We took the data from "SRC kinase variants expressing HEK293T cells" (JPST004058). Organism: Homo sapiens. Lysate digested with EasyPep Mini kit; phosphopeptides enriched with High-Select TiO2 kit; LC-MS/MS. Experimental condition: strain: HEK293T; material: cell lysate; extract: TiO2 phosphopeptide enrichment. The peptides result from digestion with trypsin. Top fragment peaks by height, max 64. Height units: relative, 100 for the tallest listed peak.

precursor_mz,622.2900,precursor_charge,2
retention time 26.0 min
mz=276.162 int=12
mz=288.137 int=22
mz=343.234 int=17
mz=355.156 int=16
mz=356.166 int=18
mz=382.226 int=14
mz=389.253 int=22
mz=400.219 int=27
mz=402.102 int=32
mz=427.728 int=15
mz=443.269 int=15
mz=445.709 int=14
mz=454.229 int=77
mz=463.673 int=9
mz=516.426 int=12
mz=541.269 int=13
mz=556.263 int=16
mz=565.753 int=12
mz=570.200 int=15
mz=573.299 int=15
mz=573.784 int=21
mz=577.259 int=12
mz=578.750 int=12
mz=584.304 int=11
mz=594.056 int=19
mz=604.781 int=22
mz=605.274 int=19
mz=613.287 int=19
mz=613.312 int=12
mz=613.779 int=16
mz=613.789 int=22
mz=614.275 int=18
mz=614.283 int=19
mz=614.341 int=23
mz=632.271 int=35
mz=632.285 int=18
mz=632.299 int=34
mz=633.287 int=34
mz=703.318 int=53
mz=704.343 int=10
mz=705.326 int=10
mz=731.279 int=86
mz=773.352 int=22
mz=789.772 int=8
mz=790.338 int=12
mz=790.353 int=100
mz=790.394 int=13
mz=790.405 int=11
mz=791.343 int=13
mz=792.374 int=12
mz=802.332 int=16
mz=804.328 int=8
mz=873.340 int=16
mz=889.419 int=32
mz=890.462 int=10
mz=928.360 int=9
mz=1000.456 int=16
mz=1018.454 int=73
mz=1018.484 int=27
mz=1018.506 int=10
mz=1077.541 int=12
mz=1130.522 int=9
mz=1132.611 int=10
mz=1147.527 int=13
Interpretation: PQEVSAY(ph)LTR - confident, 99%
Theoretical neutral mass: 1242.5646 Da
Precursor error: +0.7 ppm
Matched intensity: 40%
Backbone bonds with an ion: 7 of 9
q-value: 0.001
Protein: Armadillo repeat-containing protein 6 (ARMC6, Q6NXE6)
Taxon: Homo sapiens
Observed mass: 1242.565 Da
Residues whose order the peaks leave open: P1-Q2, T9-R10
Fragment ions: 790.353: y6, 454.229: b4, 1018.454: y8, 703.318: y5, 889.419: y7, 389.253: y3, 613.789: p-H2O++ iso1, 613.287: p-H2O++, 614.283: p-NH3++ iso1, 632.285: y4, 614.275: y4-H2O, 613.779: p-NH3++, 1000.456: y8-H2O, 355.156: b3, 573.299: p-H3PO4++, 541.269: b5, 276.162: y2